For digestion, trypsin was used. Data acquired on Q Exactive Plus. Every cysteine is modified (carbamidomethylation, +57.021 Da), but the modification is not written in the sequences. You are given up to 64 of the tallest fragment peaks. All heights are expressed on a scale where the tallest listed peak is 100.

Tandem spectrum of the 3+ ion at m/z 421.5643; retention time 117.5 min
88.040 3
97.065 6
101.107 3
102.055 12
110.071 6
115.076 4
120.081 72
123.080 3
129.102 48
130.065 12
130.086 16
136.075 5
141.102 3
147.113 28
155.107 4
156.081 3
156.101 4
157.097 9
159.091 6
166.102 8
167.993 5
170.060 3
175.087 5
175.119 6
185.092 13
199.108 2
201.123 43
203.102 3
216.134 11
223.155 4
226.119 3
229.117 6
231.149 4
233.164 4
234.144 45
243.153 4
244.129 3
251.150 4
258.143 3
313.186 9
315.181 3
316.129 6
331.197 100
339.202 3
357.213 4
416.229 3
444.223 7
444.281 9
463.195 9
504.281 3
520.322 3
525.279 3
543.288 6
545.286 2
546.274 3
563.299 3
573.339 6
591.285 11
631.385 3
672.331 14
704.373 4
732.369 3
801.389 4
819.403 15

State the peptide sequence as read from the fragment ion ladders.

Precursor neutral mass is 1261.671 Da (m/z 421.5643, charge state 3+).

y ladder as read from the C-terminus, with water plus a proton (19.018) as the base:
y1 147.113: +128.095 = K
y2 234.144: +87.031 = S
y3 331.197: +97.053 = P
y4 444.281: +113.084 = L/I
Last y -> MH+ (whole peptide): 818.40 = an unassigned stretch

Here is the b series, read from the N-terminus and starting from a proton (1.007):
b2 229.117: +228.110 = possibly D + L/I, or E + V, or M + P
b3 357.213: +128.096 = K
b4 543.288: +186.075 = W
b5 672.331: +129.043 = E
b6 819.403: +147.072 = F

Combined: [228.110 Da]KWEFLPSK. These steps give only the mass of each gap. I and L are not distinguished.

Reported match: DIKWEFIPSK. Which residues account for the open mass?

DI accounts for the 228.110 gap (calc. 228.111).
Whole peptide: calculated 1261.671 Da, measured 1261.671.

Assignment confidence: confident, 99%
Explained peaks:
147.113 y1
234.144 y2
331.197 y3
166.102 y3^2
444.281 y4
229.117 b2
357.213 b3
543.288 b4
672.331 b5
819.403 b6
129.102 y1-H2O
130.086 y1-NH3
216.134 y2-H2O
313.186 y3-H2O
157.097 y3-H2O^2
573.339 y5-H2O
339.202 b3-H2O
525.279 b4-H2O
801.389 b6-H2O
88.040 a1
201.123 a2
185.092 PS internal
315.181 KW internal
316.129 WE internal
444.223 KWE internal
463.195 WEF internal
101.107 immonium K
102.055 immonium E
120.081 immonium F
159.091 immonium W